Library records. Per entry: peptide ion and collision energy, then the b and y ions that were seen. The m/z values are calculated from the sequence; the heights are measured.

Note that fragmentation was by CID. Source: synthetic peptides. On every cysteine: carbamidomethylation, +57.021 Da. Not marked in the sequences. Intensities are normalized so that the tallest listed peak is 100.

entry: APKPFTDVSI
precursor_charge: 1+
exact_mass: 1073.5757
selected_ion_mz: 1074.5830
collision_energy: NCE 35
mz: [394.245,433.229,534.277,541.313,642.361,681.345,757.388,778.398,856.456,906.493,943.488,1003.546]
intensity: [1,1,1,8,9,3,32,83,100,79,47,3]
ann: ["b4","y4","y5","b5","b6","y6","b7","y7","b8","y8","b9","y9"]

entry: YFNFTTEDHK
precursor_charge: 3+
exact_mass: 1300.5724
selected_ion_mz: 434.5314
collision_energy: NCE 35
mz: [142.589,147.113,200.103,264.624,284.172,311.139,315.148,365.672,399.199,425.182,528.241,572.250,578.241,629.289,673.298,730.337,774.346,877.405,903.388,991.448,1018.415]
intensity: [4,11,4,3,75,76,40,19,21,13,46,29,8,100,6,53,1,10,1,1,1]
ann: ["y2 2+","y1","y3 2+","y4 2+","y2","b2","y5 2+","y6 2+","y3","b3","y4","b4","b9 2+","y5","b5","y6","b6","y7","b7","y8","b8"]

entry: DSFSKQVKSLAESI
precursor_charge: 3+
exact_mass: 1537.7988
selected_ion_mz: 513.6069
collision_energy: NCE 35
mz: [203.066,219.134,283.134,347.164,348.177,350.135,374.216,396.698,419.214,423.750,437.167,460.745,487.779,504.261,532.298,551.827,560.803,565.262,595.343,596.322,619.330,660.843,693.320,704.359,712.393,747.425,792.389,846.493,920.484,974.552,1007.516,1120.600]
intensity: [1,8,1,1,1,1,1,1,2,5,1,4,2,10,1,1,7,1,4,10,2,29,2,100,1,1,4,1,1,1,1,1]
ann: ["b2","y2","b5 2+","b6 2+","y3","b3","y7 2+","b7 2+","y4","y8 2+","b4","b8 2+","y9 2+","b9 2+","y5","y10 2+","b10 2+","b5","y11 2+","b11 2+","y6","b12 2+","b6","b13 2+","y13 2+","y7","b7","y8","b8","y9","b9","b10"]

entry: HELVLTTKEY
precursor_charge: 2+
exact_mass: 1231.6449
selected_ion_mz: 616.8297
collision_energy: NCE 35
mz: [182.081,267.109,311.124,321.161,347.200,380.193,427.237,439.219,461.771,479.261,526.293,540.266,548.300,592.345,641.314,693.393,754.398,794.441,853.467,922.536,966.551,1051.578,1095.593]
intensity: [3,35,5,1,1,17,1,14,6,35,100,18,1,32,20,22,33,27,22,37,50,7,16]
ann: ["y1","b2","y2","y5 2+","b6 2+","b3","y7 2+","y3","b8 2+","b4","b9 2+","y4","y9 2+","b5","y5","b6","y6","b7","y7","b8","y8","b9","y9"]

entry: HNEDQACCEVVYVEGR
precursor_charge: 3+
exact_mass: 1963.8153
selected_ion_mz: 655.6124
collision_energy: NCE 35
mz: [191.079,232.140,252.109,312.161,348.141,361.183,381.152,411.229,428.156,460.251,475.751,496.179,508.171,555.766,572.693,622.227,623.315,624.237,635.781,671.761,695.274,722.383,735.329,753.293,792.843,802.827,821.452,855.305,857.364,867.348,895.859,914.385,950.494,1015.336,1110.525,1144.378,1243.447,1270.555,1341.593,1342.515,1505.578]
intensity: [1,11,1,2,1,25,1,4,4,41,1,6,4,11,23,95,94,42,6,100,8,53,3,65,3,31,12,5,1,49,6,3,4,1,4,5,5,1,1,2,1]
ann: ["b3 2+","y2","b2","y5 2+","b6 2+","y3","b3","y7 2+","b7 2+","y4","y8 2+","b4","b8 2+","y9 2+","b9 2+","b10 2+","y5","b5","y10 2+","b11 2+","b6","y6","y12 2+","b12 2+","y13 2+","b13 2+","y7","b7","y14 2+","b14 2+","b15 2+","y15 2+","y8","b8","y9","b9","b10","y10","y11","b11","b12"]